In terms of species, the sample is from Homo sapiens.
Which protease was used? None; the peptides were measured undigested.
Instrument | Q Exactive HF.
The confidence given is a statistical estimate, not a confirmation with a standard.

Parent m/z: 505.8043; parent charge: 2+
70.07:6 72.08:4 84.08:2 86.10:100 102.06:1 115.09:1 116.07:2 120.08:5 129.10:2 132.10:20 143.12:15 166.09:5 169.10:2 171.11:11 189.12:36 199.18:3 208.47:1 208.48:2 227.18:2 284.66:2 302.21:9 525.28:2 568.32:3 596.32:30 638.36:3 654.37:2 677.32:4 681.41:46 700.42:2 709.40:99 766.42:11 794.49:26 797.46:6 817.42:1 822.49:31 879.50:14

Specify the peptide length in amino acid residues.
Residues: 10.

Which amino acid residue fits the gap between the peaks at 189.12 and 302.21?
Subtraction gives 113.09, which matches the residue mass of leucine or isoleucine (L/I) (113.08).

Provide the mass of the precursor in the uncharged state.
Mass (neutral) 1009.594 Da, computed as (m/z − 1.00728) × 2.

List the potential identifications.
APRDGVIIGL
Certainty: 99%

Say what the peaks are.
86.10 Imm-L/I; 709.40 b7; 681.41 a7; 189.12 y2; 822.49 b8; 596.32 b6; 794.49 a8; 132.10 y1; 879.50 b9; 171.11 y2-H2O; 302.21 y3; 70.07 Imm-P; 72.08 Imm-V; 638.36 int. PRDGVI; 199.18 int. II-CO; 568.32 a6; 227.18 int. II; 525.28 int. PRDGV; 169.10 b2